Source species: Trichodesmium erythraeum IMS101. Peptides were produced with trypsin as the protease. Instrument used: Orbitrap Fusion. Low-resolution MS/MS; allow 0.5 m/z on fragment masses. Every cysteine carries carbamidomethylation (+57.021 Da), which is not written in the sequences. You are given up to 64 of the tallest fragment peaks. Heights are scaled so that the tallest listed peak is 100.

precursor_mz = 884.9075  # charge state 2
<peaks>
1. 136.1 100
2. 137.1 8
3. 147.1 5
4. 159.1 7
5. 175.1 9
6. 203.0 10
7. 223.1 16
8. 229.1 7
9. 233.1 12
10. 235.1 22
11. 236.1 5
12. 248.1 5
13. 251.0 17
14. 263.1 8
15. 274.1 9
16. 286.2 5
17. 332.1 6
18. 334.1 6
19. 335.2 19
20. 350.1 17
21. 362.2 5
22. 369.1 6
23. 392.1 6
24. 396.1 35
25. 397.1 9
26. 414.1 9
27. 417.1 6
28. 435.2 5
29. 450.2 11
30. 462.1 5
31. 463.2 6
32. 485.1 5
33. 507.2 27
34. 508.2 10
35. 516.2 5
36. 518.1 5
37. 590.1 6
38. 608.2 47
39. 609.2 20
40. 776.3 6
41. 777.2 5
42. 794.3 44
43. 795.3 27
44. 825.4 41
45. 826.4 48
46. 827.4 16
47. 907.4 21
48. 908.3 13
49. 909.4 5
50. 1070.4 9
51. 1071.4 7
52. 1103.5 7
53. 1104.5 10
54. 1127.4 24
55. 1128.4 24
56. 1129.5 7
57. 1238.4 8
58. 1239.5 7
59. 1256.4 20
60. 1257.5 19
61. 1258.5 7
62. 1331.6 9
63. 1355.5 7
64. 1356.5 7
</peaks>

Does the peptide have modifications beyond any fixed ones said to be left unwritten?
None to report.

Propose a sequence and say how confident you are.
* YSYVEGYLWTGDSTK - very high, 99%

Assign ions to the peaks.
147.1,y1
248.1,y2
335.2,y3
450.2,y4
507.2,y5
608.2,y6
794.3,y7
907.4,y8
1070.4,y9
1127.4,y10
1256.4,y11
1355.5,y12
251.0,b2
414.1,b3
590.1,y6-H2O
776.3,y7-H2O
1238.4,y11-H2O
233.1,b2-H2O
396.1,b3-H2O
223.1,a2
485.1,a4
159.1,imm. W
397.1,b3-H2O M+1
508.2,y5 M+1
609.2,y6 M+1
795.3,y7 M+1
908.3,y8 M+1
1071.4,y9 M+1
1257.5,y11 M+1
1356.5,y12 M+1